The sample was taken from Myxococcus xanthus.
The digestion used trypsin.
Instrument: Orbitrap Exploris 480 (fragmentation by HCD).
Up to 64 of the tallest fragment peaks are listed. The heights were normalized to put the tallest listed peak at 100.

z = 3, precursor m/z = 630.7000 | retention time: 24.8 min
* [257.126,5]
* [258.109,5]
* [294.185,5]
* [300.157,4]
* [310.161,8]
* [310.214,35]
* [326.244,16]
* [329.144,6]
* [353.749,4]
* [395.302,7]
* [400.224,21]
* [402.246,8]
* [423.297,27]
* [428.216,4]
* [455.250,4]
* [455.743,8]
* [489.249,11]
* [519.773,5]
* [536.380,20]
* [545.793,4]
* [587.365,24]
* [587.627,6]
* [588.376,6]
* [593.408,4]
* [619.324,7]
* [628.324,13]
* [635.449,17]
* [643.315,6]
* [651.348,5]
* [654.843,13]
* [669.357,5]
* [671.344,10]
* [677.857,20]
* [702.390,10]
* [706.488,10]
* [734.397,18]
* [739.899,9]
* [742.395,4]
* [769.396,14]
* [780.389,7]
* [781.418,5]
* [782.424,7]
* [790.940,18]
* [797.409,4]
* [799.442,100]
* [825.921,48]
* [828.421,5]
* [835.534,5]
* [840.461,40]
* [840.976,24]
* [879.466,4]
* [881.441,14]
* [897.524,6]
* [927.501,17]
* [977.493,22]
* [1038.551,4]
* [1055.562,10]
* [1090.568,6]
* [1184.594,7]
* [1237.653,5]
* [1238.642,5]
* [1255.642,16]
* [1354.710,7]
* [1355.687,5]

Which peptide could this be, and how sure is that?
PIVLIVAEQQPDGNLRK
Posterior probability: 0.99
Could also be: none

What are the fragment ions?
internal-QQ 257.126 | internal-EQ 258.109 | y5++ 294.185 | internal-VAE 300.157 | b3+ 310.214 | internal-IVL 326.244 | internal-AEQ 329.144 | a4+ 395.302 | y7++ 400.224 | b4+ 423.297 | internal-VAEQ 428.216 | y8-H2O++ 455.250 | y8-NH3++ 455.743 | y9-NH3++ 519.773 | b5+ 536.380 | y5+ 587.365 | y11-H2O++ 619.324 | y11++ 628.324 | b6+ 635.449 | y12++ 677.857 | y6+ 702.390 | b7+ 706.488 | y13++ 734.397 | y7-NH3+ 782.424 | y14++ 790.940 | y7+ 799.442 | b8+ 835.534 | y8+ 927.501 | y9+ 1055.562 | y10+ 1184.594 | y11+ 1255.642 | y12+ 1354.710

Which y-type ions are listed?
y5, y6, y7, y8, y9, y10, y11, y12, y13 and y14.

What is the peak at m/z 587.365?
The ion y5+ gives the peak at m/z 587.365; it corresponds to the last 5 residues (GNLRK), charge 1+.